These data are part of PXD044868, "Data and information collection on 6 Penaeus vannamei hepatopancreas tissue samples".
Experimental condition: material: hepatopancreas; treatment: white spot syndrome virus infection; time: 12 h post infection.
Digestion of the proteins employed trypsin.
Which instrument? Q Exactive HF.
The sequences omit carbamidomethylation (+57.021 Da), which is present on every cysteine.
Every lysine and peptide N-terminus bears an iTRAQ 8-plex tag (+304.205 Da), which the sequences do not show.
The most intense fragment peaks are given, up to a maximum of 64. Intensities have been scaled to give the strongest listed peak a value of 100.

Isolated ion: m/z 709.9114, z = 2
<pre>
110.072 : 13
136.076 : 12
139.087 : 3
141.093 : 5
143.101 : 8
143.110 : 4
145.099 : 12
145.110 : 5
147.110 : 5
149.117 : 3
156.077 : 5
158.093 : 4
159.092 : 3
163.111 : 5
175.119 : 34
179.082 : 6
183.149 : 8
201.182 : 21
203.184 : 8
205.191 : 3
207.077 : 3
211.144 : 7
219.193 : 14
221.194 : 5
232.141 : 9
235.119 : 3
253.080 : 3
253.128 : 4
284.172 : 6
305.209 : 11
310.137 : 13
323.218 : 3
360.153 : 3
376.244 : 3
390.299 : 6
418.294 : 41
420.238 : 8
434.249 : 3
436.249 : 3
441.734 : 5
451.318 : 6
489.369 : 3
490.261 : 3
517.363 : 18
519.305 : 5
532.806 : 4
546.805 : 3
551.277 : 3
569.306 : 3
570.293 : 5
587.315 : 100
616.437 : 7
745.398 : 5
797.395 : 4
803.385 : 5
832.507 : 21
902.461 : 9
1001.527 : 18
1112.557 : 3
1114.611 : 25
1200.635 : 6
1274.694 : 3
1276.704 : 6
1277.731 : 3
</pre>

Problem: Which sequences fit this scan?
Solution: LVVTDPISDR, high

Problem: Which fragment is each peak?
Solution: {"y5": 587.315, "b1": 418.294, "y1": 175.119, "b5": 832.507, "b2": 517.363, "y9": 1001.527, "y8": 902.461, "int(PI-CO)": 183.149, "b3": 616.437, "int(PI)": 211.144, "a1": 390.299, "y7": 803.385, "y5-NH3": 570.293, "y1-NH3": 158.093, "y3-NH3": 360.153, "a2": 489.369, "y5-H2O": 569.306, "y4": 490.261}

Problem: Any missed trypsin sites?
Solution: Zero.